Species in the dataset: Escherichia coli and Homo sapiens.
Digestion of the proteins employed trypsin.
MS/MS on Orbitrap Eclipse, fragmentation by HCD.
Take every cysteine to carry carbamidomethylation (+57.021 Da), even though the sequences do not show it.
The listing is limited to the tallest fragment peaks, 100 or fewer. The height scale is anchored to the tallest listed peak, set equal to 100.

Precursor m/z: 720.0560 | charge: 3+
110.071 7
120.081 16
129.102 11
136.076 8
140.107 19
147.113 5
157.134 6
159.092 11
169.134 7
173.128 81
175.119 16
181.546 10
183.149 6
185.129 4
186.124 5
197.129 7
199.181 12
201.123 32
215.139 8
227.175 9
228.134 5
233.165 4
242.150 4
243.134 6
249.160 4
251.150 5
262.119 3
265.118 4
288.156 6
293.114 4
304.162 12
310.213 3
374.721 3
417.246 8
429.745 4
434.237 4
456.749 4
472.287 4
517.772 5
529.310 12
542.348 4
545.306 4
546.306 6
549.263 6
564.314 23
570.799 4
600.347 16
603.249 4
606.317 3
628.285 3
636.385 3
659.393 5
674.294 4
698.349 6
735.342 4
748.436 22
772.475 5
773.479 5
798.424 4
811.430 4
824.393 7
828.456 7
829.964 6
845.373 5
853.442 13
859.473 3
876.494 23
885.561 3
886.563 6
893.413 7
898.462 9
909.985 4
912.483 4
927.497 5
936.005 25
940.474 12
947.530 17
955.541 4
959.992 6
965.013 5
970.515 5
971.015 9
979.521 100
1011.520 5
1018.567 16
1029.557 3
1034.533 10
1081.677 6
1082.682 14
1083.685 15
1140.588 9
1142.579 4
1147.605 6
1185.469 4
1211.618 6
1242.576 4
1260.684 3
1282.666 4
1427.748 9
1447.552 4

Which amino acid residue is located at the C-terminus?
Arginine, R.

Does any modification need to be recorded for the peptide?
Yes. Present: propionylation on K14.

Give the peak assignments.
175.119 y1 +R; 304.162 y2 +E; 417.246 y3 +L; 564.314 y4 +F; 748.436 y5 +K[Propionyl]; 374.721 y5^2; 876.494 y6 +Q; 947.530 y7 +A; 1018.567 y8 +A; 1147.605 y9 +E; 1260.684 y10 +L; 829.964 y13^2 +RLE; 936.005 y15^2 +PD; 979.521 y16^2 +S; 201.123 b2 +TV; 288.156 b3 +S; 898.462 b8; 1140.588 b10 +LE; 570.799 b10^2; 1211.618 b11 +A; 606.317 b11^2; 1282.666 b12 +A; 546.306 y4-18; 859.473 y6-17; 429.745 y6-18^2; 927.497 y15-17^2; 970.515 y16-18^2; 971.015 y16-17^2; 173.128 a2; 215.139 internal LE-28; 243.134 internal LE; 120.081 imm. F

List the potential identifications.
1. TVSPDRLELEAAQK[Propionyl]FLER | 0.90